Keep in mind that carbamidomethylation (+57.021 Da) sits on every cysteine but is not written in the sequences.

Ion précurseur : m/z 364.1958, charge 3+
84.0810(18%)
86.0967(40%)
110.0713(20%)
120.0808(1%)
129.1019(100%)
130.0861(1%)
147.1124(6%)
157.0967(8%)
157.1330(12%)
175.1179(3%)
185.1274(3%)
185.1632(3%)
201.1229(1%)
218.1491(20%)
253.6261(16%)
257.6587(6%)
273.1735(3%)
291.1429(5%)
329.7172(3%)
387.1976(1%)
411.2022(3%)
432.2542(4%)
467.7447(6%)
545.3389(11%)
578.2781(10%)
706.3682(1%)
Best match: GVLDKSSADAK
Probability: 0.99
Not ruled out: nothing close
Modified residues: none | Calculated mass: 1089.5666 Da | Bond coverage: 6 of 10 | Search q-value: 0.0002 | Measured neutral mass: 1089.566 Da | Order not shown by the fragments: G1-V2, S6-D9
Assignments: 147.1124 [y1 +K], 218.1491 [y2 +A], 578.2781 [y6], 706.3682 [y7 +K], 411.2022 [y8^2 +D], 467.7447 [y9^2 +L], 157.0967 [b2 +GV], 130.0861 [y1-17], 201.1229 [y2-17], 129.1019 [a2], 84.0810 [immonium K-17], 86.0967 [immonium L/I]

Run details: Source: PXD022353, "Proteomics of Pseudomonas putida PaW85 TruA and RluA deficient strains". Sampled organism(s): Pseudomonas putida KT2440. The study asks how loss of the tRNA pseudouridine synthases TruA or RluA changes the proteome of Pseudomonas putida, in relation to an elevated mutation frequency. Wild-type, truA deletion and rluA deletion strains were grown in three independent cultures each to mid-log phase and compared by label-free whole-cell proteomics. Sample conditions: strain: PaW85 (KT2440 isogenic); material: whole cells; genotype: rluA deletion; medium: M9 glucose + casamino acids; time: mid-log phase. Enzymatic digestion was performed using trypsin. Instrument | LTQ Orbitrap XL.